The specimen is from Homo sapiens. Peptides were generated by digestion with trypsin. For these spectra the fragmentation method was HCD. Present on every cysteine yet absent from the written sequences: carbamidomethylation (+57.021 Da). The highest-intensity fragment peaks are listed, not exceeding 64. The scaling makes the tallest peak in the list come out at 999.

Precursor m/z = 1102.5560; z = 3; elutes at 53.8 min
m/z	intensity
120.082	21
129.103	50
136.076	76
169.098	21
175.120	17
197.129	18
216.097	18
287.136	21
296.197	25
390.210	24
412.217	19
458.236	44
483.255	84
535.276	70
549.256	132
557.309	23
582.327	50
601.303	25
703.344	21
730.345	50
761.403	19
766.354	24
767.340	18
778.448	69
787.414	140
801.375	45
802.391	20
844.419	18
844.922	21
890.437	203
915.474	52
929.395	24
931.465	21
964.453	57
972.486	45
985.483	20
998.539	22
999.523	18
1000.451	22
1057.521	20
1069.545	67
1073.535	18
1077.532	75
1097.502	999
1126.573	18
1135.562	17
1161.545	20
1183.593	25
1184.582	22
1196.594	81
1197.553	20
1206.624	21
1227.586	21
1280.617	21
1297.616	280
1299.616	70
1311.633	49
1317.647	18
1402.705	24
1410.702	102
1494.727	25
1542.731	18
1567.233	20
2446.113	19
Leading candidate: [Acetyl]-MKETAEAYLGQPVKHAVITVPAYFNDSQR
Confidence in the match: 90%
Mods: acetylation on the N-terminus | Monoisotopic mass: 3304.6550 Da | Precursor error: -2.7 ppm | Share of listed intensity explained: 52% | Protein: Heat shock 70 kDa protein 6 (HSPA6, P17066) | Location: 129-157 | Measured neutral mass: 3304.646 Da | Residues whose order the peaks leave open: M1-V17, T19-V20, A22-Y23, F24-D26, S27-Q28
Fragment annotation: Imm-F 120.08; Imm-Y 136.08; PA internal 169.10; y1 175.12; PV internal 197.13; SQ internal 216.10; y3 390.21; y9²⁺ 549.26; y6 766.35; b16-NH3²⁺ 890.44; y8 1000.45; y9 1097.50; y11 1297.62; y12 1410.70